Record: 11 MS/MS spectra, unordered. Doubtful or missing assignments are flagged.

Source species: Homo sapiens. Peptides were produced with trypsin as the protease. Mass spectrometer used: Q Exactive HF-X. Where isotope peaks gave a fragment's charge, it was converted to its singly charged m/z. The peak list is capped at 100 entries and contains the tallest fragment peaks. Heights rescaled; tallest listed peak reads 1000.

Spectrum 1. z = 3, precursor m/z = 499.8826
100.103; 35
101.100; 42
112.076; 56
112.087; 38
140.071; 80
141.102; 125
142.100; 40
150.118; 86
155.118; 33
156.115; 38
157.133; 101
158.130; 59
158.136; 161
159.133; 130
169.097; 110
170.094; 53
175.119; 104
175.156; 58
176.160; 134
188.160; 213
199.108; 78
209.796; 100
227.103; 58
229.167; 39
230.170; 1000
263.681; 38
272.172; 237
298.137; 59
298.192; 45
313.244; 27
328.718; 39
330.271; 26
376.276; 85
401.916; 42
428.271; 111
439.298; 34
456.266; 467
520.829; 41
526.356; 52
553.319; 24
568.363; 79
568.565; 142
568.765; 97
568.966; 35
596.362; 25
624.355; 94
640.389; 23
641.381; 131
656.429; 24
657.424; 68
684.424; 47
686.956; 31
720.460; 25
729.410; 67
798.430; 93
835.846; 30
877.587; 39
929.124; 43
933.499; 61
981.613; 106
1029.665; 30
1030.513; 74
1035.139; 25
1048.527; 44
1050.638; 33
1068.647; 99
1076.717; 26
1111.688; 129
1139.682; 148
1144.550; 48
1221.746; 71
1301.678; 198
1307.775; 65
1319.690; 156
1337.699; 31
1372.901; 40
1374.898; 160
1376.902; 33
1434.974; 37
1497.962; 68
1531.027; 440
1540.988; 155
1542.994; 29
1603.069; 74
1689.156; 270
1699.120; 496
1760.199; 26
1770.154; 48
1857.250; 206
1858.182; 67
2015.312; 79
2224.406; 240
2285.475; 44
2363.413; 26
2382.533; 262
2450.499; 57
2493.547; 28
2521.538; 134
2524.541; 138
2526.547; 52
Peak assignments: 230.170 cleaved tag; 272.172 y2; 175.119 y1; 798.430 b5-H2O; 729.410 b4; 112.087 imm. R-NH3; 596.362 b3-H2O
Best match: (tmt)-IDRDSY(ph)S(ph)PR [low]; else (tmt)-IDRDS(ph)YS(ph)PR [very low]; else (tmt)-IDRDS(ph)Y(ph)SPR [very low]
Localization is not certain.

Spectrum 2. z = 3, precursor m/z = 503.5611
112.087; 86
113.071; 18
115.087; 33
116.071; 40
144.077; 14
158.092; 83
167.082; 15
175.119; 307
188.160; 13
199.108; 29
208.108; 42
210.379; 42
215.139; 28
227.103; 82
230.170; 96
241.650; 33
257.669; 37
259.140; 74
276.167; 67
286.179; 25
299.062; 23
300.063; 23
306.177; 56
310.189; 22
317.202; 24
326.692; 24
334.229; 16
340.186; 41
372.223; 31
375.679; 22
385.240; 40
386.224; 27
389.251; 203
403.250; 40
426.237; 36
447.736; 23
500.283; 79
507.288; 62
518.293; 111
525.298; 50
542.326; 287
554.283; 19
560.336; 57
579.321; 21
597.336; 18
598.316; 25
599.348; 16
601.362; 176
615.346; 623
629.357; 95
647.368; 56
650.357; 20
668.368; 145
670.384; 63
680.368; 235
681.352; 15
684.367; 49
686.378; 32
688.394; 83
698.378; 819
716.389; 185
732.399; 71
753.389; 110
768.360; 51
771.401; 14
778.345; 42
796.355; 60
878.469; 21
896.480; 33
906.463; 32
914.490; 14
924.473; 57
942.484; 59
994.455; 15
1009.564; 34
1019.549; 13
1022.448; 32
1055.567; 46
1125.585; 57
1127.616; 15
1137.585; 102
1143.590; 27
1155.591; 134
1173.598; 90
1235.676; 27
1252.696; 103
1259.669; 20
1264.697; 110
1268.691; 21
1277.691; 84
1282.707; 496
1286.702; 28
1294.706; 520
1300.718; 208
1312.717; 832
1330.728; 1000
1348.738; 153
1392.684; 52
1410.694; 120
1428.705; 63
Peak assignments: 615.346 y5; 175.119 y1; 542.326 b3-H3PO4; 389.251 y3; 518.293 y4; 230.170 cleaved tag; 629.357 b4-H3PO4; 112.087 imm. R-NH3; 158.092 y1-NH3; 500.283 y4-H2O; 259.140 y2-NH3; 276.167 y2; 796.355 b5-H3PO4; 684.367 y6-H3PO4; 340.186 int PEL; 1022.448 b7-H3PO4; 372.223 y3-NH3; 386.224 b2-H3PO4; 598.316 y5-NH3; 317.202 b1; 597.336 y5-H2O; 771.401 y7-H3PO4
Best match: (tmt)-SS(ph)RSS(ph)PELTR [low]; else (tmt)-SSRS(ph)S(ph)PELTR [very low]; else (tmt)-S(ph)SRSS(ph)PELTR [very low]
Localization is not certain.

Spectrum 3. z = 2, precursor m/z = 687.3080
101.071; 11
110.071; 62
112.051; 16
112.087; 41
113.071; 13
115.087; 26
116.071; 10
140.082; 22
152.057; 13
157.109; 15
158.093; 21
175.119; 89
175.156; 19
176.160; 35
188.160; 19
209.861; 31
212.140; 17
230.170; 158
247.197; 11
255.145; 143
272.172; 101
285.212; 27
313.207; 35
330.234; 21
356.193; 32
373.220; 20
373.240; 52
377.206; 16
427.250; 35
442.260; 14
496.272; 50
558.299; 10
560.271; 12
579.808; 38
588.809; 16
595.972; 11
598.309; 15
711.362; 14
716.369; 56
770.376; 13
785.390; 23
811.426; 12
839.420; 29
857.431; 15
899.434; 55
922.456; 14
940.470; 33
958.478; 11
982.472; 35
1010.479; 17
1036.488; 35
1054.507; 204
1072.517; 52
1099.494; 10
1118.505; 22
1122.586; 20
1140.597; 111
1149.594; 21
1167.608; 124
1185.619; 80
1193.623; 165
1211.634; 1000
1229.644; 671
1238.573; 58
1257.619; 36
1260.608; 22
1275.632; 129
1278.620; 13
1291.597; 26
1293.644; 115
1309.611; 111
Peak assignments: 230.170 cleaved tag; 255.145 y2-NH3; 272.172 y2; 175.119 y1; 716.369 y7; 899.434 y9-H3PO4; 112.087 imm. R-NH3; 427.250 b2-CH4SO; 356.193 y3-NH3; 785.390 y8-H3PO4; 158.093 y1-NH3; 373.220 y3; 377.206 b1; 157.109 y1-H2O; 560.271 b3-H3PO4; 101.071 imm. Q; 558.299 y5
Best match: (tmt)-M(ox)NS(ph)TGGQTPR [high]

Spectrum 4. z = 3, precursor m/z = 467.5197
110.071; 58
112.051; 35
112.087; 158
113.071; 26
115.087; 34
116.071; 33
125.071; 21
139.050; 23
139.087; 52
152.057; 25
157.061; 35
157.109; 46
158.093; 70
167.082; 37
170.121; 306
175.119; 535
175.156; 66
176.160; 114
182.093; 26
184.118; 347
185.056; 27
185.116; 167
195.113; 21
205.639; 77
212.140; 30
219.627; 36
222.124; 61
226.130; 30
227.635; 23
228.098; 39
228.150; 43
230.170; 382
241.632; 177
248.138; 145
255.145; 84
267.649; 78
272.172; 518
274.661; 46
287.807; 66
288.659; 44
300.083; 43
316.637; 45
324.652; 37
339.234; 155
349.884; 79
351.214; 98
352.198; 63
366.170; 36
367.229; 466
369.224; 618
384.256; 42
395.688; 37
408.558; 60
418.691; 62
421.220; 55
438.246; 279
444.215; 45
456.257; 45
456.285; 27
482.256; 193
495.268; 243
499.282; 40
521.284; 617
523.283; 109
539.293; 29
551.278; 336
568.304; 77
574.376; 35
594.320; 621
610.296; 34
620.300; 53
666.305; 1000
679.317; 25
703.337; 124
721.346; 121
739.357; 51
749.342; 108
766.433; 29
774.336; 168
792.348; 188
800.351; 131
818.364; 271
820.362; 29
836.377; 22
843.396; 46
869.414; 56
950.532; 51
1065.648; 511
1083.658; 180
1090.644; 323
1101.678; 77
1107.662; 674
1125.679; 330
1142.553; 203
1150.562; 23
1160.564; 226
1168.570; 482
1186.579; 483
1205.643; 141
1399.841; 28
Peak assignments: 666.305 b4-H3PO4; 369.224 y3; 175.119 y1; 272.172 y2; 367.229 b1; 230.170 cleaved tag; 184.118 b1 2+; 551.278 b3-H3PO4; 438.246 y4-H3PO4; 482.256 b2; 241.632 b2 2+; 185.116 y3 2+; 112.087 imm. R-NH3; 339.234 a1; 351.214 y3-H2O; 255.145 y2-NH3; 158.093 y1-NH3; 352.198 y3-NH3; 110.071 imm. H; 157.109 y1-H2O; 219.627 y4-H3PO4 2+; 539.293 y5-H3PO4
Best match: (tmt)-HDS(ph)DTS(ph)PPR [high]; else (tmt)-HDS(ph)DT(ph)SPPR [very low]
Localization is not certain.

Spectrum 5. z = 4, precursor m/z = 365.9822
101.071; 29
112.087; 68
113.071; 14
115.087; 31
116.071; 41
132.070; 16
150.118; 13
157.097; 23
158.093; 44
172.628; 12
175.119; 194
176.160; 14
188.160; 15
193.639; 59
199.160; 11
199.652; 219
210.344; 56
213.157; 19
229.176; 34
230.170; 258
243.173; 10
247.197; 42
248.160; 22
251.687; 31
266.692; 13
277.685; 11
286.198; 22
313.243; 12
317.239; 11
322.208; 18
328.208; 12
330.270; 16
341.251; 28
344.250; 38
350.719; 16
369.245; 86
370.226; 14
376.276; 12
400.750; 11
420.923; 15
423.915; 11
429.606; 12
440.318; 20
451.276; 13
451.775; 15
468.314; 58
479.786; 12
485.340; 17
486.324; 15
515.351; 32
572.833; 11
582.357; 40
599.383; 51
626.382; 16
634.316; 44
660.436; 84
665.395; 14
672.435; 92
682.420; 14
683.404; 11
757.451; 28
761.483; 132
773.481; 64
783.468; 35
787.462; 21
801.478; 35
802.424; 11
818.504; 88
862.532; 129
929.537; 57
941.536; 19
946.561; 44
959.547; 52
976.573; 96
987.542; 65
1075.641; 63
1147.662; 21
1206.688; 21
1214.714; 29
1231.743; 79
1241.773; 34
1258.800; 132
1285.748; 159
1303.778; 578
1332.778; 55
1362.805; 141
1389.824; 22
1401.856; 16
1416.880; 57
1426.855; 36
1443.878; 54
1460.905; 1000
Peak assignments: 1460.905 p; 230.170 cleaved tag; 175.119 y1; 761.483 y4; 862.532 y5; 976.573 y6; 660.436 y3; 112.087 imm. R-NH3; 773.481 a5; 1075.641 y7; 193.639 b1 2+; 468.314 b2-NH3; 929.537 b6; 959.547 y6-NH3; 599.383 b3; 158.093 y1-NH3; 582.357 b3-NH3; 801.478 b5; 783.468 b5-H2O; 515.351 y2-NH3; 101.071 imm. Q; 322.208 y3-NH3 2+; 485.340 b2; 350.719 b4 2+; 682.420 b4-H2O; 266.692 y2 2+; 479.786 y6-H2O 2+; 429.606 b7 3+; 683.404 b4-NH3; 243.173 b2 2+
Best match: (tmt)-RVNTTQK(tmt)R [very high]

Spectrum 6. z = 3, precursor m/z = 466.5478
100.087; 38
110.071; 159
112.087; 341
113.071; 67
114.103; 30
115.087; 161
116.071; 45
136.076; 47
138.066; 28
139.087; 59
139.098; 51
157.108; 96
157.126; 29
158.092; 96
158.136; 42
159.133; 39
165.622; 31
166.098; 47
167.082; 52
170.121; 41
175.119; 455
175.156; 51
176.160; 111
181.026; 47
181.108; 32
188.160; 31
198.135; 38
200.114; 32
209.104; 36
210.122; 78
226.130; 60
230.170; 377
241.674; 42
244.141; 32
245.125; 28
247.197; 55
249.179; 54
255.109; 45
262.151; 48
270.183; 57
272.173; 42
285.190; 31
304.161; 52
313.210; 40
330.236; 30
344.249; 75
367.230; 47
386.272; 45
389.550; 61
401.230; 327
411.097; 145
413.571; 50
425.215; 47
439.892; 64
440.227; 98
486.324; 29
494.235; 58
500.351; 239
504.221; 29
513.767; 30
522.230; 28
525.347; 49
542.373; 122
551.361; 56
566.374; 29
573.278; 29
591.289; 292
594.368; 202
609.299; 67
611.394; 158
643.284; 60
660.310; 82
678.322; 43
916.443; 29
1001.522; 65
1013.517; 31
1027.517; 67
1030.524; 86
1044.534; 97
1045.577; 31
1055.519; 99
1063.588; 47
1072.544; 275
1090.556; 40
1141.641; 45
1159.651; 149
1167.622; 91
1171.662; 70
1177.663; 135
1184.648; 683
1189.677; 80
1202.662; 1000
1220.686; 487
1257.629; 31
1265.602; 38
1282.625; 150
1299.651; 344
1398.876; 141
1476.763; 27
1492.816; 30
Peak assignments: 175.119 y1; 230.170 cleaved tag; 112.087 imm. R-NH3; 591.289 y5-H3PO4; 611.394 b3-H3PO4; 542.373 b2; 157.108 y1-H2O; 158.092 y1-NH3; 494.235 y4-H3PO4; 525.347 b2-NH3; 262.151 y2; 425.215 y3; 136.076 imm. Y; 386.272 b1; 244.141 y2-H2O; 245.125 y2-NH3
Best match: (tmt)-RRS(ph)PS(ph)YSR [high]

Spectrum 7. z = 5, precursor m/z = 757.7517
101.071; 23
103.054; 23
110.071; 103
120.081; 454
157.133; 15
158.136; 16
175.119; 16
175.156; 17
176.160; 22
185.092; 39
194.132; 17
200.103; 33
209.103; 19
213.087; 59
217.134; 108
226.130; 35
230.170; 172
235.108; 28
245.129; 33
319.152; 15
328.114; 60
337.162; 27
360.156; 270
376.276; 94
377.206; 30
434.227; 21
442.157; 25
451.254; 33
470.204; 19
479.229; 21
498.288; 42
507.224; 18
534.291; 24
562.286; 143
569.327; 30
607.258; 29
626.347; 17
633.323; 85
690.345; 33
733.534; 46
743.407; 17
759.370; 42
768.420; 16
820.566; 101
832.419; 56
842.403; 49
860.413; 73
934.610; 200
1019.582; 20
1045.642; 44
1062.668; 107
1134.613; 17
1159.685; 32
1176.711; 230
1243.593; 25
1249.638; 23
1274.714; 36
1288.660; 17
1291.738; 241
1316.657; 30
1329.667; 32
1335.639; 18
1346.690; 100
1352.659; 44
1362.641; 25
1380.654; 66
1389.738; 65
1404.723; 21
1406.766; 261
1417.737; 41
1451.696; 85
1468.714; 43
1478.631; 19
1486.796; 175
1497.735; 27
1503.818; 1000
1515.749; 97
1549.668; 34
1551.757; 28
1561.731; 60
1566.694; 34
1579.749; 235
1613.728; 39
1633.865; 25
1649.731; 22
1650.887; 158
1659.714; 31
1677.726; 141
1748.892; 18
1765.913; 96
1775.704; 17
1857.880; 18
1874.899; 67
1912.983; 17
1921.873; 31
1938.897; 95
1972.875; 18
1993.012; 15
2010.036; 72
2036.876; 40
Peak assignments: 1503.818 y9; 120.081 imm. F; 360.156 int PFD; 1406.766 y8; 1291.738 y7; 1176.711 y6; 934.610 y4; 1486.796 y9-NH3; 230.170 cleaved tag; 1650.887 y10; 562.286 b3; 1677.726 b14-H3PO4; 217.134 int PF-CO; 1062.668 y5; 110.071 imm. H; 820.566 y3; 1765.913 y11; 376.276 y1; 633.323 b4; 860.413 b7-H3PO4; 2010.036 y13; 1389.738 y8-NH3; 328.114 int PDD; 213.087 int PD; 733.534 y2; 1045.642 y5-NH3; 498.288 b3-CH4SO; 759.370 b6-H3PO4; 2036.876 b17-H3PO4; 185.092 int PD-CO; 1274.714 y7-NH3; 1549.668 b13-H3PO4; 200.103 int QA; 245.129 int PF; 690.345 b5; 1159.685 y6-NH3; 569.327 b4-CH4SO; 377.206 b1; 337.162 int HAQ; 1633.865 y10-NH3; 442.157 int PDDN; 534.291 a3; 101.071 imm. Q; 434.227 b2; 1478.631 b12-H3PO4; 209.103 int HA; 507.224 int PFDF; 1748.892 y11-NH3; 1775.704 b14; 626.347 b5-CH4SO; 743.407 y9-H2O 2+; 1912.983 y12; 1993.012 y13-NH3
Best match: (tmt)-M(ox)GQAGS(ph)TIS(ph)NSHAQPFDFPDDNQNSK(tmt)K(tmt) [low]; else (tmt)-M(ox)GQAGS(ph)TISNS(ph)HAQPFDFPDDNQNSK(tmt)K(tmt) [low]; else (tmt)-M(ox)GQAGST(ph)IS(ph)NSHAQPFDFPDDNQNSK(tmt)K(tmt) [very low]; else (tmt)-M(ox)GQAGST(ph)ISNS(ph)HAQPFDFPDDNQNSK(tmt)K(tmt) [very low]
Localization is not certain.

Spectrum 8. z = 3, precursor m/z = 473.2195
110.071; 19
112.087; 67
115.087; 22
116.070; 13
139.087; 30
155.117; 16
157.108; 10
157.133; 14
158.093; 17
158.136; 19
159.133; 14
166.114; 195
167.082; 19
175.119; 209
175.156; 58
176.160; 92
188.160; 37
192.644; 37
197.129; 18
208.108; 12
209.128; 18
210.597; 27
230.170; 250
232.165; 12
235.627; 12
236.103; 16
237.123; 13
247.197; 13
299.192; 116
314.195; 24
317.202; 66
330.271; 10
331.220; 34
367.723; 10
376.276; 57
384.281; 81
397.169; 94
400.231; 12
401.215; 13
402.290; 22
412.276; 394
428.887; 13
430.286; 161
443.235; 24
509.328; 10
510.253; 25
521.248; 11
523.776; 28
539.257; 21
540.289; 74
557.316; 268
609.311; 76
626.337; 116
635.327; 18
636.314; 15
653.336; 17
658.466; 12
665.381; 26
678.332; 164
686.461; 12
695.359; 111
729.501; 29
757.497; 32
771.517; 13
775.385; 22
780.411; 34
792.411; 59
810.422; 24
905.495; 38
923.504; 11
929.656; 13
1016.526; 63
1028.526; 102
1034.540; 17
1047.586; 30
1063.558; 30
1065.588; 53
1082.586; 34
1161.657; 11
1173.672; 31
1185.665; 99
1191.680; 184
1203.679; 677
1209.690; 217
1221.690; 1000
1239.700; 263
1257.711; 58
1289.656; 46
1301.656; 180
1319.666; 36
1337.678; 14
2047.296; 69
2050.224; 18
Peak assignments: 412.276 b2-H3PO4; 557.316 y4; 230.170 cleaved tag; 175.119 y1; 166.114 y2 2+; 626.337 y5-H3PO4; 397.169 b1; 540.289 y4-NH3; 112.087 imm. R-NH3; 331.220 y2; 510.253 b2; 314.195 y2-NH3; 810.422 y7-H3PO4; 443.235 y3-NH3; 158.093 y1-NH3; 923.504 y8-H3PO4; 157.108 y1-H2O; 509.328 b3-H3PO4
Best match: (tmt)-S(ph)LPSS(ph)PERR [high]; else (tmt)-S(ph)LPS(ph)SPERR [very low]
Localization is not certain.

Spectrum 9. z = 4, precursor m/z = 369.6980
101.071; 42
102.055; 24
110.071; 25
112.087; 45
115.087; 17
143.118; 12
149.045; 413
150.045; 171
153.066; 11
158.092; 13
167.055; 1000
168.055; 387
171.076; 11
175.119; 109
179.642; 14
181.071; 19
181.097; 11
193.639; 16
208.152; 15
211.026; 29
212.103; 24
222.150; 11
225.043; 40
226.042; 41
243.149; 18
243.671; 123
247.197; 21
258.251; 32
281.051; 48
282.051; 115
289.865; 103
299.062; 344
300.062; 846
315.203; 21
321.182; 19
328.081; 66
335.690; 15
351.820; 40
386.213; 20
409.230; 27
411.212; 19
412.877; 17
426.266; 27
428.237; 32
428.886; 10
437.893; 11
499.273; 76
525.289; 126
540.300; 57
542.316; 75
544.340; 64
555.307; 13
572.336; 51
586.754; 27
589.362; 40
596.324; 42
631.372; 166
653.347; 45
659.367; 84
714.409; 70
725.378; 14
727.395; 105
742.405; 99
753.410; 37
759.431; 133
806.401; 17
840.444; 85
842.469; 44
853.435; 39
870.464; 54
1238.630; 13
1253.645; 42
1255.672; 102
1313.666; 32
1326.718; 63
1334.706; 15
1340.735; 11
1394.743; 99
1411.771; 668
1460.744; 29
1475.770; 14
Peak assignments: 631.372 a4; 525.289 y4-NH3; 175.119 y1; 742.405 b5-CH4SO; 840.444 y7-CH4SO; 659.367 b4; 542.316 y4; 544.340 a3; 870.464 b6-CH4SO; 572.336 b3; 112.087 imm. R-NH3; 653.347 y5-NH3; 101.071 imm. Q; 753.410 y6-CH4SO; 428.237 y3-NH3; 426.266 b2-NH3; 102.055 imm. E; 321.182 b4-H2O 2+; 806.401 b5; 193.639 b1 2+; 335.690 y5 2+; 1475.770 p; 158.092 y1-NH3; 555.307 b3-NH3; 222.150 b2 2+
Best match: (tmt)-RGESM(ox)QPNRR [high]

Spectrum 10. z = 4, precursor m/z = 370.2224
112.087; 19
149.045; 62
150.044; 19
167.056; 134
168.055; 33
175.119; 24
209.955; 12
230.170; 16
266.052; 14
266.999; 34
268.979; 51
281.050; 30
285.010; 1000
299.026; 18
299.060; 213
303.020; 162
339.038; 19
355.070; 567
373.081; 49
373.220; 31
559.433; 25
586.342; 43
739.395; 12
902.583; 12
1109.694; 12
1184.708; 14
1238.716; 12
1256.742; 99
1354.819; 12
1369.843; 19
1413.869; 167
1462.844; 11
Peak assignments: 586.342 y5; 373.220 y3; 559.433 a1; 175.119 y1; 112.087 imm. R-NH3; 230.170 cleaved tag; 1184.708 b7-H2O
Best match: (tmt)-K(tmt)GM(ox)TGRPTR [high]

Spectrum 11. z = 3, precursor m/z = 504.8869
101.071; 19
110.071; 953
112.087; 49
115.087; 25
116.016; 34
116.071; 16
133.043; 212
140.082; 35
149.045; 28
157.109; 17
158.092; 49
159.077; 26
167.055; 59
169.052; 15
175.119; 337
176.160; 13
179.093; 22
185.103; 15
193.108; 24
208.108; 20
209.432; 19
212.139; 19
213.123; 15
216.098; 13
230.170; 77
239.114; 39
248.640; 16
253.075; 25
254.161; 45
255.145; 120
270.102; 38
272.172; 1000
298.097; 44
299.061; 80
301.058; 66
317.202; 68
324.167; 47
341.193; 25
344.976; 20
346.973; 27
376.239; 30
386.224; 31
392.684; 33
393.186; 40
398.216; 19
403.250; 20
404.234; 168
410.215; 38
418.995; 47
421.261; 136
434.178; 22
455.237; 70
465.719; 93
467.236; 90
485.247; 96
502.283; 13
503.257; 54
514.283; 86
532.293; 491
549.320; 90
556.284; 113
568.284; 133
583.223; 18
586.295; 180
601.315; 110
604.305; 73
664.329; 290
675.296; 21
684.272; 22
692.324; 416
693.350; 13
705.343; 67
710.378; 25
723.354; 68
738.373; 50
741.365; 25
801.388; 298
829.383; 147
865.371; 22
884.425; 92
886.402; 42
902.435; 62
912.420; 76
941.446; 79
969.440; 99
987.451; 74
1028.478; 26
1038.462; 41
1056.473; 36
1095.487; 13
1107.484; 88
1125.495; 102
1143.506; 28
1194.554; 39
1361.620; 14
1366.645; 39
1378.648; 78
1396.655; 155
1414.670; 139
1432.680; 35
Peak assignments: 272.172 y2; 110.071 imm. H; 532.293 b3; 692.324 b4; 175.119 y1; 801.388 a5; 664.329 a4; 133.043 imm. C(cam); 586.295 y6-H3PO4; 404.234 b2; 829.383 b5; 255.145 y2-NH3; 969.440 b7-H2O; 485.247 y5-H3PO4; 465.719 b6 2+; 514.283 b3-H2O; 230.170 cleaved tag; 912.420 b6-H2O; 987.451 b7; 723.354 y7-H3PO4; 317.202 b1; 112.087 imm. R-NH3; 158.092 y1-NH3; 254.161 y2-H2O; 298.097 int C(cam)H; 239.114 int HT; 270.102 int C(cam)H-CO; 1056.473 b8-H2O; 386.224 b2-H2O; 376.239 a2; 1143.506 b9-H3PO4; 159.077 int TG; 341.193 y3-H3PO4; 684.272 y6; 675.296 b4-NH3; 101.071 imm. Q; 583.223 y5; 157.109 y1-H2O; 216.098 int SQ
Best match: (tmt)-SSQC(cam)HTGSS(ph)PR [very high]